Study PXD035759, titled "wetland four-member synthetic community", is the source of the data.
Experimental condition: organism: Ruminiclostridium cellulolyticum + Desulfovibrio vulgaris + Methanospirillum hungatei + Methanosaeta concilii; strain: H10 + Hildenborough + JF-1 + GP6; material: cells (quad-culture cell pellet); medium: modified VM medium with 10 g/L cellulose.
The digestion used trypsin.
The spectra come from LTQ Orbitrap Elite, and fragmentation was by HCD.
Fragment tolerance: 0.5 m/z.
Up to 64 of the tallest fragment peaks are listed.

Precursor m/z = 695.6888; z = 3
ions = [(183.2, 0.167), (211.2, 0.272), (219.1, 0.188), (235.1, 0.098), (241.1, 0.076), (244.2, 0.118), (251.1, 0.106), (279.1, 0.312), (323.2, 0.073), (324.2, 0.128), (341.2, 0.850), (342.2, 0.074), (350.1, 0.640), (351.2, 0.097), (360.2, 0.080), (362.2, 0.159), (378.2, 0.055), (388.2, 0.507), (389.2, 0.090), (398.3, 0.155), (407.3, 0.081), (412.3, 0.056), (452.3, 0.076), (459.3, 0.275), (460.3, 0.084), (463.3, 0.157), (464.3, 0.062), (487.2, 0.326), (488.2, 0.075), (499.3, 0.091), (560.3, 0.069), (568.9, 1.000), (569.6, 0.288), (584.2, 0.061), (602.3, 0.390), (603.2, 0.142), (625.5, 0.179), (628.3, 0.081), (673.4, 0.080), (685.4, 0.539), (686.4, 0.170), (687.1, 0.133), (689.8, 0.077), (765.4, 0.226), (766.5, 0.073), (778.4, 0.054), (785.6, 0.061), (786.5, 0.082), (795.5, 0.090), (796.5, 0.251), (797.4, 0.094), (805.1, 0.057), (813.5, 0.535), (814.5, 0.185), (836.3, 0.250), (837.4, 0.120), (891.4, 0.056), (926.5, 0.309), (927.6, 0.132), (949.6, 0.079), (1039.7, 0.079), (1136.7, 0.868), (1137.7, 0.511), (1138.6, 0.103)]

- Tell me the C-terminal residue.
  K = lysine.

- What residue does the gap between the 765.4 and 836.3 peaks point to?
  The step is 70.9; alanine (A) has residue mass 71.0 and matches it.

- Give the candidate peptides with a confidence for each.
  (pyro)-QEFVDYALPLIQGESAPPK [confident, 99%]

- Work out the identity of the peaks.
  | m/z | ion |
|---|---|
| 244.2 | y2 |
| 341.2 | y3 |
| 412.3 | y4 |
| 499.3 | y5 |
| 628.3 | y6 |
| 685.4 | y7 |
| 813.5 | y8 |
| 407.3 | y8^2+ |
| 926.5 | y9 |
| 1039.7 | y10 |
| 1136.7 | y11 |
| 568.9 | y11^2+ |
| 625.5 | y12^2+ |
| 241.1 | b2 |
| 388.2 | b3 |
| 487.2 | b4 |
| 602.3 | b5 |
| 765.4 | b6 |
| 836.3 | b7 |
| 949.6 | b8 |
| 323.2 | y3-H2O |
| 324.2 | y3-NH3 |
| 795.5 | y8-H2O |
| 796.5 | y8-NH3 |
| 584.2 | b5-H2O |
| 360.2 | a3 |
| 459.3 | a4 |
| 689.8 | prec-H2O^3+ |
| 389.2 | b3 13C |
| 488.2 | b4 13C |
| 603.2 | b5 13C |
| 686.4 | y7 13C |
| 766.5 | b6 13C |
| 797.4 | y8-NH3 13C |
| 814.5 | y8 13C |
| 927.6 | y9 13C |
| 1137.7 | y11 13C |

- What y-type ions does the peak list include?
  y2, y3, y4, y5, y6, y7, y8, y9, y10, y11 and y12.